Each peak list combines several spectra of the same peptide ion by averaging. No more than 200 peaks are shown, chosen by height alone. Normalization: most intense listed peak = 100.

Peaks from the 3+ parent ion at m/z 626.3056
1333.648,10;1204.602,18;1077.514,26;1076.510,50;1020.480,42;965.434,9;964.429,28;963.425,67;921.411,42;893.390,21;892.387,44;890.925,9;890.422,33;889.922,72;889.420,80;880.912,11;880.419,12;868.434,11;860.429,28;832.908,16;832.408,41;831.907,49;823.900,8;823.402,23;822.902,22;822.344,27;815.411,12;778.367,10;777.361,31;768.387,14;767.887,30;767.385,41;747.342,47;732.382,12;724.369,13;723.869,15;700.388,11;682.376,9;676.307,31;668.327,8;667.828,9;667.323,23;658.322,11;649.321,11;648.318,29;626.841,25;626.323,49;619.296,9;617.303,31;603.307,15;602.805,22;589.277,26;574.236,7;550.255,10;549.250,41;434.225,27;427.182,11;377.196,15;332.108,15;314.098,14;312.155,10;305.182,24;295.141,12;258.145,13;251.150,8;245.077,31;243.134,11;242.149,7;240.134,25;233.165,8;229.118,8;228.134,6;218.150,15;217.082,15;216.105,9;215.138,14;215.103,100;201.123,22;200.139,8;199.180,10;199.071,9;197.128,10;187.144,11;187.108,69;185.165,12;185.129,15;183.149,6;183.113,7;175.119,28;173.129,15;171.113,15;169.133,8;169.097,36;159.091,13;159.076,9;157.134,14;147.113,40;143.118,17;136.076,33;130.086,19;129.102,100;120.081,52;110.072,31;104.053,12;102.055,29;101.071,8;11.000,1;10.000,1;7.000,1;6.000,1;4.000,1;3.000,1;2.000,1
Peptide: VDESLEKLADEVDESAK [99%]
Mods: none
Molecular formula: C78H129N19O34
Monoisotopic mass: 1875.8949 Da
Share of listed intensity explained: 67%
Protein's organism: Escherichia coli
Matched peaks: {"215.103": "b2", "129.102": "y1-H2O", "889.420": "y16++", "889.922": "y16++ iso1", "187.108": "a2", "963.425": "y9", "1076.510": "y10", "831.907": "y15++", "892.387": "y8", "767.385": "y14++", "832.408": "y15++ iso1", "549.250": "y5", "147.113": "y1", "890.422": "y16++ iso2", "777.361": "y7", "245.077": "internal-DE", "767.887": "y14++ iso1", "648.318": "y6", "102.055": "imm E", "964.429": "y9 iso1", "434.225": "y4", "1077.514": "y10 iso1", "240.134": "internal-EK-H2O", "305.182": "y3", "823.402": "y15-H2O++ iso1", "667.323": "y12++", "822.902": "y15-H2O++", "201.123": "y2-NH3", "602.805": "y11++", "893.390": "y8 iso1", "130.086": "y1-NH3", "1204.602": "y11", "832.908": "y15++ iso2", "217.082": "internal-ES", "723.869": "y13++", "332.108": "internal-DES", "218.150": "y2", "185.129": "internal-LA", "603.307": "y11++ iso1", "314.098": "internal-DES-H2O", "768.387": "y14++ iso2", "157.134": "internal-LA-CO", "215.138": "internal-LE-CO", "724.369": "y13++ iso1", "258.145": "internal-EK", "880.419": "y16-H2O++", "658.322": "y12-H2O++", "649.321": "y6 iso1", "880.912": "y16-H2O++ iso1", "243.134": "internal-LE", "550.255": "y5 iso1", "1333.648": "y12", "778.367": "y7 iso1", "667.828": "y12++ iso1", "965.434": "y9 iso2", "199.071": "internal-ES-H2O", "216.105": "b2 iso1", "159.076": "internal-SA", "890.925": "y16++ iso3", "200.139": "y2-H2O", "229.118": "internal-EV", "823.900": "y15-H2O++ iso2", "668.327": "y12++ iso2"}

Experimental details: The sample was taken from Escherichia coli. Frag. method: HCD.